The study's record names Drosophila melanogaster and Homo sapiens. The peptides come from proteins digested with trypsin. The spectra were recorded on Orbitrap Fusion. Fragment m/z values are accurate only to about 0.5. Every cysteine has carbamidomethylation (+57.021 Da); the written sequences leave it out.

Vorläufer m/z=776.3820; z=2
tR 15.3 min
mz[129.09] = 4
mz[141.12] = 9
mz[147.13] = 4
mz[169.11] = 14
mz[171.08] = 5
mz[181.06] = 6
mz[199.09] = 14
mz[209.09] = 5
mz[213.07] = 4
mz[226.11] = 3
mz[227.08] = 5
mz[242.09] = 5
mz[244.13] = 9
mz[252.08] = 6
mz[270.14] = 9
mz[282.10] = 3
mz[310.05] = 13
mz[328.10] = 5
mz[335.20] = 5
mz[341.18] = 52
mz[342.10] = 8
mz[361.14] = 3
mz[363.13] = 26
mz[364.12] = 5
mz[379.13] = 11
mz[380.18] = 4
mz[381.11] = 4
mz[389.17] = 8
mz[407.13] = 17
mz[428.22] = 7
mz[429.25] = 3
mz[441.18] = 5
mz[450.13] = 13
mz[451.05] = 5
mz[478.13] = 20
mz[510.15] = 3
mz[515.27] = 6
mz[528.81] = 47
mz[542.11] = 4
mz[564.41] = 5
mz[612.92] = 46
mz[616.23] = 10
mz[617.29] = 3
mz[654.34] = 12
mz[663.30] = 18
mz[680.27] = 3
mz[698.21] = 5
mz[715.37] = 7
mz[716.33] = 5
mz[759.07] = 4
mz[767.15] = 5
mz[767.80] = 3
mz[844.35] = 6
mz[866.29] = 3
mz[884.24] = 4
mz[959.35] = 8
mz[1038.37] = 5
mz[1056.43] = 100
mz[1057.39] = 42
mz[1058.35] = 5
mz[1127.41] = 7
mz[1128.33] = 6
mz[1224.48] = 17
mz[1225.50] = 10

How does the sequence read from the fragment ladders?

The neutral mass calculated from the precursor m/z 776.3820 and charge 2+ is 1550.749 Da.

The y series goes from the C-terminus, and its starting value is water plus a proton (19.018):
y1 147.13: +128.11 = K/Q
y2 244.13: +97.00 = P
y3 341.18: +97.05 = P
y4 428.22: +87.04 = S
y5 515.27: +87.05 = S
y6 616.23: +100.96 = T
y7 715.37: +99.14 = V
y8 844.35: +128.98 = E
y9 959.35: +115.00 = D
y10 1056.43: +97.08 = P
y11 1127.41: +70.98 = A
y12 1224.48: +97.07 = P
The gap from the last y ion to the whole peptide (MH+) is 327.28, which corresponds to a gap that this step does not resolve

Combined: <gap 327.28>PAPDEVTSSPP(K/Q). These steps give only the mass of each gap.

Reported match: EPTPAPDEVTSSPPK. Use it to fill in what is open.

327.28 Da is EPT, whose residues add up to 327.143.
The whole peptide comes to 1550.746 Da, against 1550.749 measured.

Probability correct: 0.99
Annotation:
y(1): 147.13
y(2): 244.13
y(3): 341.18
y(4): 428.22
y(5): 515.27
y(6): 616.23
y(7): 715.37
y(8): 844.35
y(9): 959.35
y(10): 1056.43
y(10)++: 528.81
y(11): 1127.41
y(12): 1224.48
y(12)++: 612.92
y(13)++: 663.30
b(3): 328.10
y(1)-H2O: 129.09
y(2)-H2O: 226.11
y(7)-NH3: 698.21
y(10)-H2O: 1038.37
y(13)-H2O++: 654.34
b(2)-H2O: 209.09
b(3)-H2O: 310.05
b(4)-H2O: 407.13
b(5)-H2O: 478.13
a(2): 199.09
a(7): 680.27
y(6) isotope: 617.29
y(10) isotope: 1057.39
y(11) isotope: 1128.33
y(12) isotope: 1225.50